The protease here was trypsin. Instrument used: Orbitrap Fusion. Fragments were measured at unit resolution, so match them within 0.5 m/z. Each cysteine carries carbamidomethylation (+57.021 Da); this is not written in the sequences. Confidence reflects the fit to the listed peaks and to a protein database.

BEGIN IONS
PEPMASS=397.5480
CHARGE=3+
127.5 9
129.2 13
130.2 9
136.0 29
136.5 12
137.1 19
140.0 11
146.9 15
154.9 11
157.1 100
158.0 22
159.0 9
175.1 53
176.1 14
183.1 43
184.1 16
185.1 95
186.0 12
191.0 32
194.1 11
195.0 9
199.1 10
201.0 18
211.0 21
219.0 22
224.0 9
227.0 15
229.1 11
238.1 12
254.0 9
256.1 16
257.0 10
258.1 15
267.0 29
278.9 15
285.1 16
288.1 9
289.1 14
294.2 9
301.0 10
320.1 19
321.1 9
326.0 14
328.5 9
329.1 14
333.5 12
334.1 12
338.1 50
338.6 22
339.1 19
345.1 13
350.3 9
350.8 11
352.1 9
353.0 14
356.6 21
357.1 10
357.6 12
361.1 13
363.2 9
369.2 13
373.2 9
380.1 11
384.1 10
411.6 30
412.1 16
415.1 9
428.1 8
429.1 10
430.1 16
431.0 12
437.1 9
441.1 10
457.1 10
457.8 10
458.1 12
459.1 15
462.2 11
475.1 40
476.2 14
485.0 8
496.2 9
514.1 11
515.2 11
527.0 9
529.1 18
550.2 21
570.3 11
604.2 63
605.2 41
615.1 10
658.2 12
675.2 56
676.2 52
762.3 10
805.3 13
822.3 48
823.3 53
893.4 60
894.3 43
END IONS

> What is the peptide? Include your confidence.
IALAFAEHYR
How sure: 0.99

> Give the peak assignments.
{"136.0": "imm Y", "157.1": "a(2) or y(1)-H2O", "175.1": "y(1)", "185.1": "b(2)", "294.2": "b(6)(2+)", "320.1": "y(2)-H2O", "338.1": "y(2) or y(5)(2+)", "369.2": "b(4)", "411.6": "y(6)(2+)", "457.1": "y(3)-H2O", "475.1": "y(3)", "476.2": "y(3) iso1", "604.2": "y(4)", "675.2": "y(5)", "822.3": "y(6)", "893.4": "y(7)", "894.3": "y(7) iso1"}